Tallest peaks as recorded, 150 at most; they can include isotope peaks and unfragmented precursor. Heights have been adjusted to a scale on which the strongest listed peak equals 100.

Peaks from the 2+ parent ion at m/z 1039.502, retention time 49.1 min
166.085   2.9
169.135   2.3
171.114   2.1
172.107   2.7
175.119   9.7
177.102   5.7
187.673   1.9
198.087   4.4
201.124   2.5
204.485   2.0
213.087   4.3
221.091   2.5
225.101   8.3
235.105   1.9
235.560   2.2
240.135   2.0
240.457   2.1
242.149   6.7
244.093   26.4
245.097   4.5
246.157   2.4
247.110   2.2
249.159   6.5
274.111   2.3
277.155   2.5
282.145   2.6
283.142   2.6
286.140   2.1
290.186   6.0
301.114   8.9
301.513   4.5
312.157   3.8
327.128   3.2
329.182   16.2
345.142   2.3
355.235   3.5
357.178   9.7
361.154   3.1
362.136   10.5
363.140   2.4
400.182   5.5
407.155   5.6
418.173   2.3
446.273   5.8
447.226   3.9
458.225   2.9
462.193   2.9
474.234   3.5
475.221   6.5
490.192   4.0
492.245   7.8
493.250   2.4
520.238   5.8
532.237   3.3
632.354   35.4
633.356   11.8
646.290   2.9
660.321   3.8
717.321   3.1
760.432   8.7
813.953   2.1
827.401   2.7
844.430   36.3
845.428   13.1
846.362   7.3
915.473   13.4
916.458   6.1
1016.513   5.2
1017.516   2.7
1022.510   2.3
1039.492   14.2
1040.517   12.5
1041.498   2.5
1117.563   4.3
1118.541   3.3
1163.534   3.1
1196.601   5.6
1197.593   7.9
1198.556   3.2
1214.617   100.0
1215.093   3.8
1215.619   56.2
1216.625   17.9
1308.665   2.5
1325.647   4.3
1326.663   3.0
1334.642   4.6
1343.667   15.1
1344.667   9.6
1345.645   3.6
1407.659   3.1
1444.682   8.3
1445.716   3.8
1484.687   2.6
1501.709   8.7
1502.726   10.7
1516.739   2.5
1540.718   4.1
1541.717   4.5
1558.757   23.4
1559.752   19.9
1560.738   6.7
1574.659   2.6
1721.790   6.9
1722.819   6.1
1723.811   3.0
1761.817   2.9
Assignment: AGDLYGGTEPTTAPDWSLAR
Posterior probability: 99%
Modifications: none | Molecular formula: C91H136N24O32 | Calculated mass: 2076.9752 Da | Intensity explained: 69% | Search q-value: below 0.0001 | Precursor neutral mass: 2076.989 Da | Stretches of unproven order: A1-D3, P14-D15, S17-L18
Labelled peaks:
* 175.119 = y1
* 201.124 = internal-SL
* 213.087 = internal-PD
* 221.091 = internal-YG
* 244.093 = b3
* 245.097 = b3 13C
* 246.157 = y2
* 249.159 = internal-LY-CO
* 277.155 = internal-LY
* 286.140 = internal-GDL
* 329.182 = a4
* 345.142 = internal-GGTE
* 357.178 = b4
* 446.273 = y4
* 492.245 = a5
* 493.250 = a5 13C
* 520.238 = b5
* 632.354 = y5
* 633.356 = y5 13C
* 717.321 = b8-H2O
* 827.401 = y7-NH3
* 844.430 = y7
* 845.428 = y7 13C
* 846.362 = b9-H2O
* 915.473 = y8
* 1016.513 = y9
* 1017.516 = y9 13C
* 1039.492 = p++
* 1117.563 = y10
* 1163.534 = b12
* 1196.601 = y11-H2O
* 1197.593 = y11-NH3
* 1214.617 = y11
* 1215.619 = y11 13C
* 1216.625 = y11 13C2
* 1325.647 = y12-H2O
* 1343.667 = y12
* 1344.667 = y12 13C
* 1444.682 = y13
* 1484.687 = y14-NH3
* 1501.709 = y14
* 1540.718 = y15-H2O
* 1541.717 = y15-NH3
* 1558.757 = y15
* 1559.752 = y15 13C
* 1721.790 = y16

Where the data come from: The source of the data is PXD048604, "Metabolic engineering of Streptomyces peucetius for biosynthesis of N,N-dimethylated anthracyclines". In terms of species, the sample is from Streptomyces peucetius subsp. caesius. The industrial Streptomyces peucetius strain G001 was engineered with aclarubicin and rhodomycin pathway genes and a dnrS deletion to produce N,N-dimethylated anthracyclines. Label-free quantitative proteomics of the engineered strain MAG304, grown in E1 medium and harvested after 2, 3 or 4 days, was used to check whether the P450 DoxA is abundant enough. Digested with trypsin. MS instrument: Q Exactive HF | fragmentation: HCD.